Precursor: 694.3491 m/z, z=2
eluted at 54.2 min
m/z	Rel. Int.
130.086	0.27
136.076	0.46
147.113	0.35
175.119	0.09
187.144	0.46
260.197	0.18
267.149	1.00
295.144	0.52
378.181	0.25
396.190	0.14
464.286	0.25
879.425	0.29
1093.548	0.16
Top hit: FFTINADDGFIK - very high
Molecular formula: C66H94N14O19; Mass error: +1.2 ppm; Matched intensity: 77%; Protein's organism: Equus caballus; Stretches of unproven order: N5-D8, G9-F10
Fragment assignments:
147.11 → y1
260.20 → y2
464.29 → y4
879.43 → y8
1093.55 → y10
295.14 → b2
396.19 → b3
130.09 → y1-NH3
378.18 → b3-H2O
267.15 → a2

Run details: The sample was obtained from Equus caballus. Recorded for this sample: material: synovial fluid; health: osteochondrosis; extract: ProteoMiner low-abundance protein enrichment, on-bead tryptic digest. Protease for the digest: trypsin. The measurements were made on Q Exactive.